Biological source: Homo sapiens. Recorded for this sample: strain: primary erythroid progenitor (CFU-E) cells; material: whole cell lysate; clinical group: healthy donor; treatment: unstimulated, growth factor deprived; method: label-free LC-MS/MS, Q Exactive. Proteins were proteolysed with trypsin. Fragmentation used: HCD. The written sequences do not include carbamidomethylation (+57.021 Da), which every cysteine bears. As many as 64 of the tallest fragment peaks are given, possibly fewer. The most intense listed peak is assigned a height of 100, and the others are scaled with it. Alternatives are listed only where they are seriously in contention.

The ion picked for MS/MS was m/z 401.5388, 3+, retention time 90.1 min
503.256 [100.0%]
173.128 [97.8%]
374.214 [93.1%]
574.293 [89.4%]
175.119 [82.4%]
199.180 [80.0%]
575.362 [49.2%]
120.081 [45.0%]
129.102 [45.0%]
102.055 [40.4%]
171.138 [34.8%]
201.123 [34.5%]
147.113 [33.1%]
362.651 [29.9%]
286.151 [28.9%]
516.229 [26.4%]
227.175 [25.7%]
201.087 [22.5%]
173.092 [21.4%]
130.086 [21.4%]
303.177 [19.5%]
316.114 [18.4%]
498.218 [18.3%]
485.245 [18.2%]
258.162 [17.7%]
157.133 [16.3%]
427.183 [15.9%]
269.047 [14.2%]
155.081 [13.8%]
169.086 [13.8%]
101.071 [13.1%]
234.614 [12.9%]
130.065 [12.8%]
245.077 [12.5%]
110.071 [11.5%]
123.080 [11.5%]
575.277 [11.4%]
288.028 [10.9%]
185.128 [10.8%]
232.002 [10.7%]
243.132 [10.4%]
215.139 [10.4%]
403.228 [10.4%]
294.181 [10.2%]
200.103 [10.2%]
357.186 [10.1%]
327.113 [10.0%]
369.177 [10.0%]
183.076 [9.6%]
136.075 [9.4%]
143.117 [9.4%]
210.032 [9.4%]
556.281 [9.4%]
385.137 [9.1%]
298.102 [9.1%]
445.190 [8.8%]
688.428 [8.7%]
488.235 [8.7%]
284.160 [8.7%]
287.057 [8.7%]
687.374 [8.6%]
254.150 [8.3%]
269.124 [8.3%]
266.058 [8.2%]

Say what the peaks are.
101.071 Imm-Q, 102.055 Imm-E, 157.133 int AL-CO, 173.092 int AE-CO, 173.128 a2, 175.119 y1, 183.076 int AE-H2O, 185.128 int AL, 200.103 int AQ, 201.087 int AE, 201.123 b2, 215.139 int LE-CO, 243.132 int LE, 245.077 int ED, 286.151 y2-NH3, 298.102 int EDA-H2O, 303.177 y2, 316.114 int EDA, 357.186 y3-NH3, 374.214 y3, 427.183 b4-H2O, 445.190 b4, 485.245 y4-H2O, 488.235 a5, 498.218 b5-H2O, 503.256 y4, 516.229 b5, 556.281 y5-H2O, 574.293 y5, 687.374 y6

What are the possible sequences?
SLEDALAEAQR
Estimated confidence: 0.99
Other candidates: none in contention